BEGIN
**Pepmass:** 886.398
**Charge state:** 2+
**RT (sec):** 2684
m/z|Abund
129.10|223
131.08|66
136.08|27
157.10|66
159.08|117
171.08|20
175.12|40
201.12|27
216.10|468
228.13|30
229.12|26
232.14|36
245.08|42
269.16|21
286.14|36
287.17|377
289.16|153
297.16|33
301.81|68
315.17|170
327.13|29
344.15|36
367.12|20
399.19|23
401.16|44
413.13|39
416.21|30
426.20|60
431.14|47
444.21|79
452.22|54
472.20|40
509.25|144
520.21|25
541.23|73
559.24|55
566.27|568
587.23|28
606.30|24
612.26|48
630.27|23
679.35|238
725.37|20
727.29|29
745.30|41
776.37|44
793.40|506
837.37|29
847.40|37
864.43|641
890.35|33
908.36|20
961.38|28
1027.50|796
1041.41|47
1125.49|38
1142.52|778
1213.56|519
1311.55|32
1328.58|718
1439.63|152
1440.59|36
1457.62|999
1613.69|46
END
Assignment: SAGVEDADYANLGGYGGR (99%)
Chemical formula: C74H110N22O29
Calculated monoisotopic mass: 1770.7809 Da
Share of listed intensity explained: 95%
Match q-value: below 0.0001
Protein's organism: Sordaria macrospora
Precursor neutral mass: 1770.781 Da
Assigned peaks: 175.12 -> y_1; 232.14 -> y_2; 289.16 -> y_3; 452.22 -> y_4; 509.25 -> y_5; 566.27 -> y_6; 679.35 -> y_7; 793.40 -> y_8; 864.43 -> y_9; 1027.50 -> y_10; 1142.52 -> y_11; 1213.56 -> y_12; 1328.58 -> y_13; 1457.62 -> y_14; 159.08 -> b_2; 216.10 -> b_3; 315.17 -> b_4; 444.21 -> b_5; 559.24 -> b_6; 630.27 -> b_7; 745.30 -> b_8; 908.36 -> b_9; 776.37 -> y_8-NH3; 847.40 -> y_9-NH3; 1125.49 -> y_11-NH3; 1311.55 -> y_13-NH3; 1439.63 -> y_14-H2O; 1440.59 -> y_14-NH3; 297.16 -> b_4-H2O; 426.20 -> b_5-H2O; 541.23 -> b_6-H2O; 612.26 -> b_7-H2O; 727.29 -> b_8-H2O; 890.35 -> b_9-H2O; 961.38 -> b_10-H2O; 131.08 -> a_2; 287.17 -> a_4; 416.21 -> a_5; 129.10 -> internal-GV-CO; 157.10 -> internal-GV; 201.12 -> internal-VE-CO; 228.13 -> internal-NL; 229.12 -> internal-VE; 245.08 -> internal-ED; 286.14 -> internal-GVE; 344.15 -> internal-VED; 401.16 -> internal-GVED; 431.14 -> internal-EDAD; 136.08 -> imm. Y

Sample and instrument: organism=Sordaria macrospora. The sample: strain: R19027 (wild type); genotype: wild type; genome: PRJNA391581; material: mycelium; time: 7 days; medium: BMM liquid medium; method: trypsin digestion, pH 8. Protein digestion was performed with trypsin.